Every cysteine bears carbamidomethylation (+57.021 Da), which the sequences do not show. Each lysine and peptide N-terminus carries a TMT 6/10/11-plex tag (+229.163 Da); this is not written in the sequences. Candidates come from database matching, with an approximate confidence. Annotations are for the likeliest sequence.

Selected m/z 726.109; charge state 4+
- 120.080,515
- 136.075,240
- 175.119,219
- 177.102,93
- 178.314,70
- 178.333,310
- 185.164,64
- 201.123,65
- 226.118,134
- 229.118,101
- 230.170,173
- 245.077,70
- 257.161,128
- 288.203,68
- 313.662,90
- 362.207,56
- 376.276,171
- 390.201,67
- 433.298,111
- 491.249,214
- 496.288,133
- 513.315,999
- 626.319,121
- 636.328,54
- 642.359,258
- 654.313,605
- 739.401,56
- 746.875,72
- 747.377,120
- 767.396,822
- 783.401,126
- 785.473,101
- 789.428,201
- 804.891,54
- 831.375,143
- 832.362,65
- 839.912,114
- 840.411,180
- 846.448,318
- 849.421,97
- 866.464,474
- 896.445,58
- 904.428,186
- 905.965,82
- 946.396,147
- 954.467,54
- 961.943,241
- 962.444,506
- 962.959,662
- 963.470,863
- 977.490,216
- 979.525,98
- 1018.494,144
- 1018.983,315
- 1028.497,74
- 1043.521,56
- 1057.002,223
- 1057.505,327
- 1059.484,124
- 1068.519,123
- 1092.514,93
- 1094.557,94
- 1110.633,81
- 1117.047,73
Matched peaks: 175.119 (y1 +R), 288.203 (y2 +I), 513.315 (y4 +PQ), 257.161 (y4^2+), 642.359 (y5 +E), 789.428 (y6 +F), 846.448 (y7 +G), 977.490 (y8 +M), 1092.514 (y9 +D), 746.875 (y12^2+ +RML), 839.912 (y14^2+ +AD), 904.428 (y15^2+ +E), 961.943 (y16^2+ +D), 1018.494 (y17^2+ +L), 390.201 (b1 +C), 491.249 (b2 +T), 654.313 (b3 +Y), 767.396 (b4 +L), 866.464 (b5 +V), 783.401 (b11^2+), 1028.497 (b15^2+), 1057.002 (b16^2+ +G), 496.288 (y4-17), 840.411 (b12-17^2+), 896.445 (b13-18^2+), 954.467 (b14-17^2+), 362.207 (a1), 626.319 (a3), 739.401 (a4), 201.123 (int(LD-28)), 226.118 (int(PQ)), 229.118 (int(LD)), 245.077 (int(DE)), 120.080 (imm F), 136.075 (imm Y), 230.170 (whole tag), 747.377 (y12^2+ M+1), 962.444 (y16^2+ M+1), 1057.505 (b16^2+ M+1)
What it could be: {"CTYLVLDEADRMLDMGFEPQIR": "99%"}
PTMs: only the fixed ones
Molecular formula: C123[13C]4H202N31[15N]O39S3
Intensity explained: 68%
Bonds covered: 18 of 21
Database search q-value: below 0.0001
Protein's organism: Homo sapiens
Measured neutral mass: 2900.407 Da
Order not shown by the fragments: A9-D10, M12-L13, P19-Q20

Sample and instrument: Source organism: Homo sapiens. The sample: material: cultured cells. Digestion: trypsin. MS instrument: Orbitrap Fusion Lumos | fragmentation: HCD.